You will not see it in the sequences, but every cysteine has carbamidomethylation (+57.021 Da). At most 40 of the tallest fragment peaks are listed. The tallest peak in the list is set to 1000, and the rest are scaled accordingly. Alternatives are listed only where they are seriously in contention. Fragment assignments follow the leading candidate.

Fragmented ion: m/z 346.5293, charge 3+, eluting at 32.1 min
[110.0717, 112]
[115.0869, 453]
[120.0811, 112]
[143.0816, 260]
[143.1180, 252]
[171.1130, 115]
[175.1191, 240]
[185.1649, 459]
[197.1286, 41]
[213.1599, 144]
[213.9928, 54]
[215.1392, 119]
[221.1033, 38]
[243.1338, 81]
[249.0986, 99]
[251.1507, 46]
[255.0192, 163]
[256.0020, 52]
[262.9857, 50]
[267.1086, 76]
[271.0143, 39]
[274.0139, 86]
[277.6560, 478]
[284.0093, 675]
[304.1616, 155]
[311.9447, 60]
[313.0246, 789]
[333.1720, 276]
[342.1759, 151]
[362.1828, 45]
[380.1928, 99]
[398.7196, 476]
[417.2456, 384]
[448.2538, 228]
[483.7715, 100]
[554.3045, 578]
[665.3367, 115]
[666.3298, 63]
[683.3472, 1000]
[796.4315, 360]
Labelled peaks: y1 at 175.1191, y2 at 304.1616, y3 at 417.2456, y4 at 554.3045, y4 2+ at 277.6560, y5 at 683.3472, y5 2+ at 342.1759, y6 at 796.4315, y6 2+ at 398.7196, y7 2+ at 448.2538, y8 2+ at 483.7715, b2 at 143.0816, y5-H2O at 665.3367, y5-H2O 2+ at 333.1720, a2 at 115.0869, int(AV-CO) at 143.1180, int(AV) at 171.1130, int(VI-CO) at 185.1649, int(VI) at 213.1599, int(IE-CO) at 215.1392, int(IE) at 243.1338, int(EH-H2O) at 249.0986, int(HL) at 251.1507, int(EH) at 267.1086, int(IEH-H2O) at 362.1828, int(IEH) at 380.1928, immonium H at 110.0717
Sequence: AAVIEHLER (99%)
Modifications: none
Chemical formula: C45H76N14O14
Error: -0.5 ppm
Intensity explained: 76%
Backbone bonds with an ion: 8 of 8
Protein match: Glutamyl-tRNA(Gln) amidotransferase subunit C, mitochondrial (GATC, O43716)
Protein positions: 34-42
Order not fixed by the main ion series: none

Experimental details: Taxonomy: Homo sapiens. MS2 fragmentation method: HCD.